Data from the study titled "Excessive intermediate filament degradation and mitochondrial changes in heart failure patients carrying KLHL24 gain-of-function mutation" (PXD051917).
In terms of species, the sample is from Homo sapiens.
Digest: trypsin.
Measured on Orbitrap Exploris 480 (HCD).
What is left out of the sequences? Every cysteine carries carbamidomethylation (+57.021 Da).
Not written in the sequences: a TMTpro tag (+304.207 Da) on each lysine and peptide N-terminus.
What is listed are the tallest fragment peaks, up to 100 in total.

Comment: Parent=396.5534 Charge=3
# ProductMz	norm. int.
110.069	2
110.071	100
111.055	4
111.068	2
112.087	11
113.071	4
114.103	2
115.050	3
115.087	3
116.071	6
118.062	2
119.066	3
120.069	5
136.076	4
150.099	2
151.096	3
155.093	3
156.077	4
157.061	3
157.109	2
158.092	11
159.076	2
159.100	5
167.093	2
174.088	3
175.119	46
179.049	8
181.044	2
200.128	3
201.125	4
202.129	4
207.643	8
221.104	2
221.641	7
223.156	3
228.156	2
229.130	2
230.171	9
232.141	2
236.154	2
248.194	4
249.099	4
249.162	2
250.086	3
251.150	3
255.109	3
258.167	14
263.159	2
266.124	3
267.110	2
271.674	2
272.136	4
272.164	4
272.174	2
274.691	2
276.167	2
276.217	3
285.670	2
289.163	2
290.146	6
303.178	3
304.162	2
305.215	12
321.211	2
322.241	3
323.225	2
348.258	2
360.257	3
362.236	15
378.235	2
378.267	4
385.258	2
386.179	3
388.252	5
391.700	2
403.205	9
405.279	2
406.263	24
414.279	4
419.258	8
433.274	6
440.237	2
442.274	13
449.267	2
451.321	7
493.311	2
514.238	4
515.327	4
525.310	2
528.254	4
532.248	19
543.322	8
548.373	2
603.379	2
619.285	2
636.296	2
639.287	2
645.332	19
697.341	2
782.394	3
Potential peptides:
1. THLENNR (prob. 0.99)
Elemental formula: C43[13C]7H83N15[15N]2O16
Theoretical neutral mass: 1186.6379 Da
Precursor error: +0.4 ppm
Intensity explained: 52%
Cleavages seen: 6 of 6
Protein's organism: Homo sapiens
Peak assignments:
110.07 immonium H
175.12 y(1)
406.26 b(1)
532.25 y(4)
645.33 y(5)
305.22 tag ion
112.09 immonium R-NH3
158.09 y(1)-NH3
403.21 y(3)
543.32 b(2)
378.27 a(1)
514.24 y(4)-H2O
272.14 y(2)-NH3
272.16 b(2)^2+
515.33 a(2)
386.18 y(3)-NH3
782.39 y(6)
223.16 int(HL-CO)
251.15 int(HL)
289.16 y(2)
263.16 b(2)-H2O^2+
391.70 y(6)^2+
525.31 b(2)-H2O
157.11 y(1)-H2O